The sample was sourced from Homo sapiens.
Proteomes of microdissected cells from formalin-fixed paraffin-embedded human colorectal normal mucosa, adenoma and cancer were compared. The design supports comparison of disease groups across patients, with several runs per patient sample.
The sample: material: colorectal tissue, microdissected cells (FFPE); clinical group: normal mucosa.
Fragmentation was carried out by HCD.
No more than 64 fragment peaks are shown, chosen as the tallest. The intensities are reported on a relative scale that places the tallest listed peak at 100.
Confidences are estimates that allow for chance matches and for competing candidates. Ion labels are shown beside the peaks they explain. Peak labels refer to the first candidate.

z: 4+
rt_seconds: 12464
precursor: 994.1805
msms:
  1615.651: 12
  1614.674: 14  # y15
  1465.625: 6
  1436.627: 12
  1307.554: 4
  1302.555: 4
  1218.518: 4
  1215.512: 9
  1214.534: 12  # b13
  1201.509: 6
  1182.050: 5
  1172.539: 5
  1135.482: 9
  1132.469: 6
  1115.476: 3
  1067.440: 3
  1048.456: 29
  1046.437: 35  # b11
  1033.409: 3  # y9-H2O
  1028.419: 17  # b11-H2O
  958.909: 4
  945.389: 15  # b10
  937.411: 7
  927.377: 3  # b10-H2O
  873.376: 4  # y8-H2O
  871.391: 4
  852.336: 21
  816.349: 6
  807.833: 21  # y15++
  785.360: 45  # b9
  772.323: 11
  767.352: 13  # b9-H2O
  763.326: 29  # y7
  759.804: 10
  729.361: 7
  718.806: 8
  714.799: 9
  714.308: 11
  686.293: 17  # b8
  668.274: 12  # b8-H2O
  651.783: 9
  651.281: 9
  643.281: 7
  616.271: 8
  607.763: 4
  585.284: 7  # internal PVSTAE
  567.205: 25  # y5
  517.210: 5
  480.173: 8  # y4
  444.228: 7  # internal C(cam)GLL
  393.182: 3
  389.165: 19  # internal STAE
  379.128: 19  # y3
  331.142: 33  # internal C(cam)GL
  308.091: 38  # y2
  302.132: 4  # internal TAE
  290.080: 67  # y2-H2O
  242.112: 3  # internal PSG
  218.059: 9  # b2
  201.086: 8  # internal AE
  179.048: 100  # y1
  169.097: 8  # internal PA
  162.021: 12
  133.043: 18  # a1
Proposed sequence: C(cam)GPGGGSLVC(cam)TPASC(cam)GLGEVC(cam)GLLPSGQHGC(cam)QPVSTAEC(cam) [90%]
Elemental formula: C159H257N49O58S6
Mass error: -1.6 ppm
Bonds covered: 13 of 38
Protein's organism: Homo sapiens